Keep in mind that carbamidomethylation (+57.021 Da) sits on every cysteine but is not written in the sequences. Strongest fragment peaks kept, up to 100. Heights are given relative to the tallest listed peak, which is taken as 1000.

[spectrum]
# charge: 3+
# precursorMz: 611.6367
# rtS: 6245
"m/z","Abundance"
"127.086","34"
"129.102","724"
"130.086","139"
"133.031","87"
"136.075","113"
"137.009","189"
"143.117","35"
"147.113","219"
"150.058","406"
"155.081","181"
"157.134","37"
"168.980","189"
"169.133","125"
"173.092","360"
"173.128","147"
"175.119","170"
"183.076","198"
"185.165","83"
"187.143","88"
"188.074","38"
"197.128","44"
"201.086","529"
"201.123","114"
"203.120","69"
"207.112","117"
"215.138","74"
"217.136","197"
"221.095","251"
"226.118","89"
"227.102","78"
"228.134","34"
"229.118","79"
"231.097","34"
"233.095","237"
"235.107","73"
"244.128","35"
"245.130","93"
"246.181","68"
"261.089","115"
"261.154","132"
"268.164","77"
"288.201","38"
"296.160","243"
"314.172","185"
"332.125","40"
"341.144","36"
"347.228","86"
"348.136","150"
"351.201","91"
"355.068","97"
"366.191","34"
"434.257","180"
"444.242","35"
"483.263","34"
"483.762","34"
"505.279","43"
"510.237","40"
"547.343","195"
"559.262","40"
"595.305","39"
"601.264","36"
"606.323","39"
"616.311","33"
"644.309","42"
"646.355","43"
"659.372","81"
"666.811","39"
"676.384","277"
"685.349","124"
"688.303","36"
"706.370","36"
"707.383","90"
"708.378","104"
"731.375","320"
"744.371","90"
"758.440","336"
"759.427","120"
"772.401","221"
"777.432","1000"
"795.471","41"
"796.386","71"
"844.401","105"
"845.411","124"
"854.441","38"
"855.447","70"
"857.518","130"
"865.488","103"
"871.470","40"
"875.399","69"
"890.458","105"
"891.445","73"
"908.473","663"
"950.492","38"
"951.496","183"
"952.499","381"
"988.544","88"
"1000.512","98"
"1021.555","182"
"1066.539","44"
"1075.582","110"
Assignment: MQ[+0.9840]LKPM[+15.9949]EINPEMLNK
ID confidence: 75%
Alternatives: MQ[+0.9840]LKP[+15.9949]MEINPEMLNK 10%; something else 15%
Explained peaks (top candidate):
y1-H2O 129.102
y6 731.375
a2 233.095
y1 147.113
y1-NH3 130.086
y2 261.154
y7 845.411
b2 261.089
b7 875.399
y4 505.279
y2-NH3 244.128
y6 2+ 366.191
y5-H2O 616.311

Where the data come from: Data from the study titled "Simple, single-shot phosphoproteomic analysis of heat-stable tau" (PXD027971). Species listed for the study: Macaca mulatta and Rattus norvegicus. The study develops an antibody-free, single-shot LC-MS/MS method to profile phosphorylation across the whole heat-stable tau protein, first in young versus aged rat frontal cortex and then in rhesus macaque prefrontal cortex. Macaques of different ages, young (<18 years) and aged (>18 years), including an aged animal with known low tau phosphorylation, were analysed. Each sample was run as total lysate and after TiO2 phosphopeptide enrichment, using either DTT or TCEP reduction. Sample conditions: material: dorsolateral prefrontal cortex; time: 15.5 years of age; age group: young; extract: heat-stable fraction, total lysate (unenriched). Proteolytic enzyme: trypsin. Run on Q Exactive.